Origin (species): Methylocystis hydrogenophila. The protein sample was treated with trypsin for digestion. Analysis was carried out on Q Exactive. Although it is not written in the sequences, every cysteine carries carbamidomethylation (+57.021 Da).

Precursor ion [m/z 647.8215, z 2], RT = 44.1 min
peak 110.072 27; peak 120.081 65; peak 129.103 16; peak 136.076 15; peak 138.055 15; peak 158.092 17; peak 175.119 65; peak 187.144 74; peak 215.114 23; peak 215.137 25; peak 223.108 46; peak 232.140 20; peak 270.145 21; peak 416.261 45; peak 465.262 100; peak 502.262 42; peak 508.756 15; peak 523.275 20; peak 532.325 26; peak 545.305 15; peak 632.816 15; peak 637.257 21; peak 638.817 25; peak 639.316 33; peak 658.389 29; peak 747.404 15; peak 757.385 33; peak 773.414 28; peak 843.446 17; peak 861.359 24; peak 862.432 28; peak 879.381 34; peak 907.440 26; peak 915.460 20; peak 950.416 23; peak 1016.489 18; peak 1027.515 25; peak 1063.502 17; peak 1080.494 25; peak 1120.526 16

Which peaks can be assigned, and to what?
465.262  y8(2+)
175.119  y1
223.108  a2
416.261  y4
879.381  b7
639.316  prec-17(2+)
658.389  y6
773.414  y7
638.817  prec-18(2+)
1027.515  y9-17
215.114  y2-17
950.416  b8
637.257  b5
232.140  y2
158.092  y1-17
1063.502  b9
1120.526  b10
136.076  Y immonium
545.305  y5

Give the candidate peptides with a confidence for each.
SYDRDLEALGR, 99%

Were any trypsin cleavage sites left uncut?
The chain stayed uncut after R4, which makes 1.